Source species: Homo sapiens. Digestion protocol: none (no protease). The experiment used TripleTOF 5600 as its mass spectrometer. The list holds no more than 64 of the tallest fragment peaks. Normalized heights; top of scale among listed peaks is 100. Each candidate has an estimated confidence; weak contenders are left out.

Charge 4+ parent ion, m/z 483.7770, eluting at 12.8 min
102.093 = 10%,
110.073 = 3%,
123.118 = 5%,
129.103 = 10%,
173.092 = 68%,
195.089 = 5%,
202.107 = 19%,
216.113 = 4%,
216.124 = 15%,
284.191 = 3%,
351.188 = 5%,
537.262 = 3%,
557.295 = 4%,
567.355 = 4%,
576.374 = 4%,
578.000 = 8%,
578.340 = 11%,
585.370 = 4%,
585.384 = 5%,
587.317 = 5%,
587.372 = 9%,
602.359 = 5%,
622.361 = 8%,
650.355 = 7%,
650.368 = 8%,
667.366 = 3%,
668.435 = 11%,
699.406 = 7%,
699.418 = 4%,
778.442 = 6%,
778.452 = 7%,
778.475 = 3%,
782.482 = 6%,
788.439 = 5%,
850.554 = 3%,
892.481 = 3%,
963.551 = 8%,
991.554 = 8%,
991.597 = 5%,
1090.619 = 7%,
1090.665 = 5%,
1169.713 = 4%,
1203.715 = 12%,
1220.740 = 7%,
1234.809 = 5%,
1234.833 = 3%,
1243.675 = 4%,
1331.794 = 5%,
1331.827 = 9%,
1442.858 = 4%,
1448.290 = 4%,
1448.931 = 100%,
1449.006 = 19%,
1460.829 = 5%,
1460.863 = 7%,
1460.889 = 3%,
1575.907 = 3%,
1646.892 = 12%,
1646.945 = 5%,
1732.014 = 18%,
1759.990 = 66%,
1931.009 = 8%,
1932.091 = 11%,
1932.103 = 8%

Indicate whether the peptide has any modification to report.
None.

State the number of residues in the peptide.
Number of residues: 18.

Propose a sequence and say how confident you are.
1. GHRWLKGGVVLKEDALPG	very high, 99%

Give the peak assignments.
110.07 is imm(H) | 173.09 is y2 | 195.09 is b2 | 351.19 is b3 | 537.26 is b4 | 602.36 is b11++ | 650.36 is b5 | 778.45 is b6 | 788.44 is b14++ | 892.48 is b8 | 991.55 is b9 | 1090.62 is b10 | 1203.72 is b11 | 1331.79 is b12 | 1442.86 is b13-H2O | 1460.86 is b13 | 1646.89 is b15 | 1759.99 is b16